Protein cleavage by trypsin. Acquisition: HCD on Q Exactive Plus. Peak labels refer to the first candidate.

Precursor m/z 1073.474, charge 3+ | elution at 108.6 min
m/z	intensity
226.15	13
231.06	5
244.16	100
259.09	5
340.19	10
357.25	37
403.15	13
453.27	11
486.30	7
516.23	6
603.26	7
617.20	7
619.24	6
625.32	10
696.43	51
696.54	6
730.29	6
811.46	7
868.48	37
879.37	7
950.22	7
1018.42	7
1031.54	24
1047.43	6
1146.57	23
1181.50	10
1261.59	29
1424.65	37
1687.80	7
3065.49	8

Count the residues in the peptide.
It has 29 residues.

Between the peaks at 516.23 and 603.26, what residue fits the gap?
gap=87.03; residue=serine (S); residue mass=87.03

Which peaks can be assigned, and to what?
244.16: y2
357.25: y3
486.30: y4
696.43: y6
811.46: y7
868.48: y8
1031.54: y9
1146.57: y10
1261.59: y11
1424.65: y12
403.15: b4
516.23: b5
603.26: b6
879.37: b8
226.15: y2-H2O
259.09: internal EE
340.19: internal PIE
453.27: internal PIEI

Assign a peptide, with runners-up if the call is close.
TADDISFESVDGGEEELYDDYGDPIEIPK
Confidence: 99%

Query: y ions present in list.
y2, y3, y4, y6, y7, y8, y9, y10, y11 and y12.

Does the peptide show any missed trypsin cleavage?
The peptide contains none.

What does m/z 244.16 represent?
m/z 244.16: y2, the last 2 residues (PK), charge 1+.